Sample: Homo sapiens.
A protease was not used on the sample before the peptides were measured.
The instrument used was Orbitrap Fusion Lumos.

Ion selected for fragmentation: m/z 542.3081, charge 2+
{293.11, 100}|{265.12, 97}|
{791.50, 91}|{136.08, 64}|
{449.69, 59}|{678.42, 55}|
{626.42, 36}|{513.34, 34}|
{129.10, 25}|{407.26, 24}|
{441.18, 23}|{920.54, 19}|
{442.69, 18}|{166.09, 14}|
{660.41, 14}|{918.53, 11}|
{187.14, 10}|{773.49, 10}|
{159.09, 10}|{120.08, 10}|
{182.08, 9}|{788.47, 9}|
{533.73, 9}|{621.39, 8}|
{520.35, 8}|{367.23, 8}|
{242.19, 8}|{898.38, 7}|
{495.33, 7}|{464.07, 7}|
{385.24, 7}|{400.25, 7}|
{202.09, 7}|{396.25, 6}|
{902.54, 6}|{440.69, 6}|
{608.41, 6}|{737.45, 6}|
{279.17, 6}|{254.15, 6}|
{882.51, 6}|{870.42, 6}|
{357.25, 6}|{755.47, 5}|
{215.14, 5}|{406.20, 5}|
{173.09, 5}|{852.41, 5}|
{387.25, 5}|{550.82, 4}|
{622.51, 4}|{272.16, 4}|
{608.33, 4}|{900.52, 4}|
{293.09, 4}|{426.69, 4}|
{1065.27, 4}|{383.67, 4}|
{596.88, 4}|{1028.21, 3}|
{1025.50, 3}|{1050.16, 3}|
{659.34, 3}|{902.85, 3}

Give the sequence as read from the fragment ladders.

The neutral mass calculated from the precursor m/z 542.3081 and charge 2+ is 1082.602 Da.

y ions: C-terminus first, starting mass water plus a proton (19.018):
y1 166.09: +147.07 = F
y2 279.17: +113.08 = L/I
y3 407.26: +128.09 = K
y4 520.35: +113.09 = L/I
y5 621.39: +101.04 = T
y6 678.42: +57.03 = G
y7 791.50: +113.08 = L/I
y8 920.54: +129.04 = E
From the last y ion to the intact peptide (MH+): 163.07 = Y

b series, read from the N-terminus, starting from a proton (1.007):
b2 293.11: +292.10 = a gap (could be E + Y, in either order)
b3 406.20: +113.09 = L/I
b(n) 918.53: +512.33 = residues not identified by this step
Final b -> MH+ less water: 147.07 = F

This spectrum was matched to YEIGTIKLF, which has a computed mass of 1082.601 Da. The ladders do not distinguish L from I.

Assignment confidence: firm
Ion assignments:
  120.08 imm F
  136.08 imm Y
  166.09 y1
  187.14 int(TI-CO)
  215.14 int(TI)
  242.19 int(IK)
  254.15 int(IGT-H2O)
  265.12 a2
  272.16 int(IGT)
  279.17 y2
  293.11 b2
  385.24 int(IGTI)
  387.25 y7-H2O++
  396.25 y7++
  400.25 int(GTIK)
  406.20 b3
  407.26 y3
  520.35 y4
  621.39 y5
  659.34 b6-H2O
  660.41 y6-H2O
  678.42 y6
  773.49 y7-H2O
  791.50 y7
  900.52 b8-H2O
  918.53 b8
  920.54 y8